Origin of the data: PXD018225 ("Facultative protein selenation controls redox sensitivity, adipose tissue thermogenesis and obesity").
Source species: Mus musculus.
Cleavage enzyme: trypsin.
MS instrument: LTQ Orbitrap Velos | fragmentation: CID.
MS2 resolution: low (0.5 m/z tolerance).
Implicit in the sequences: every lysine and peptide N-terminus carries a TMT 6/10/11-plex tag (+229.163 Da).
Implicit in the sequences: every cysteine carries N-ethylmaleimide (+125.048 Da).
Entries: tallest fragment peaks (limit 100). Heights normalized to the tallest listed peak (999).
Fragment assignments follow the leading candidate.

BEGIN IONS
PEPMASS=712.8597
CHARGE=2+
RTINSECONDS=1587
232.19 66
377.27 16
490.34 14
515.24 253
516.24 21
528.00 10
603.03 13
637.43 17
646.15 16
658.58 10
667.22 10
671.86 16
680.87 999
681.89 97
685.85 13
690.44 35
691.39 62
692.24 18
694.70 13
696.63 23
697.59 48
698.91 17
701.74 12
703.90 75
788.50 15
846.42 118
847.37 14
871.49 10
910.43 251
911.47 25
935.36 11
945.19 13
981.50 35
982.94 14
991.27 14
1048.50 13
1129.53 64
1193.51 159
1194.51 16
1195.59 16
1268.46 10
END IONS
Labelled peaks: {"232.19": "y2", "515.24": "y5", "516.24": "y5 M+1", "703.90": "precursor-H2O++", "910.43": "b6", "911.47": "b6 M+1", "981.50": "b7", "1193.51": "b9", "1194.51": "b9 M+1"}
Top hit: FLM(ox)GTDAPDGR
ID confidence: confident
Monoisotopic mass: 1423.6969 Da
Explained intensity: 34%
Backbone bonds with an ion: 3 of 10
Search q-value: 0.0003
Source protein: Inactive C-alpha-formylglycine-generating enzyme 2 (Sumf2, Q8BPG6)
Location: 46-56
Species: Mus musculus
Order not fixed by the main ion series: F1-D6, P8-D9, G10-R11